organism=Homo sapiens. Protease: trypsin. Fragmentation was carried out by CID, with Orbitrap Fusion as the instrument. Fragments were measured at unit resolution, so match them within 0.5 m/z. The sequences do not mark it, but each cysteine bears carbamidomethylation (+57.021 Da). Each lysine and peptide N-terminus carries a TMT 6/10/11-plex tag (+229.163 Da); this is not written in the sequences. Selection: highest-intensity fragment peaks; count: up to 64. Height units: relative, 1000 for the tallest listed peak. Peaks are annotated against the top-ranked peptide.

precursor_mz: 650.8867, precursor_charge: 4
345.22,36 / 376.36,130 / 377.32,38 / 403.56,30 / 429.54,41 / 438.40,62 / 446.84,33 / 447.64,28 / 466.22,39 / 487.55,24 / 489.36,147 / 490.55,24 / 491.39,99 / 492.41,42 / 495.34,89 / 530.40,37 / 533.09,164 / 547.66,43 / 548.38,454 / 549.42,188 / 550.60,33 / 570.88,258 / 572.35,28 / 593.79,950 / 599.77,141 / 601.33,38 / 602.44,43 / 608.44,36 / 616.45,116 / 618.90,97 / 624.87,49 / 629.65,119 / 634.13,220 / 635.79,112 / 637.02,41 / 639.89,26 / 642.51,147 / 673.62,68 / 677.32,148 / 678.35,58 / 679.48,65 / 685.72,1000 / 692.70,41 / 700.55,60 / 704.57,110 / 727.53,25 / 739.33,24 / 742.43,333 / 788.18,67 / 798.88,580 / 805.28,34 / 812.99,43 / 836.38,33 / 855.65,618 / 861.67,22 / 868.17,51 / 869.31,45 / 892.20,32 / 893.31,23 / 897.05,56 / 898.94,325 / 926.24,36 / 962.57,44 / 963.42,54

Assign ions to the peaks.
376.36: y1 | 491.39: y2 | 548.38: y3 | 677.32: y4 | 727.53: b5 | 593.79: b7²⁺ | 742.43: b10²⁺ | 798.88: b11²⁺ | 898.94: b13²⁺ | 530.40: y3-H2O | 377.32: y1 13C | 492.41: y2 13C | 549.42: y3 13C | 678.35: y4 13C

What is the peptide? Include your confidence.
QVGNVTKPTVIISQEGDK
Assignment confidence: 99%

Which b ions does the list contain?
b5, b7, b10, b11 and b13.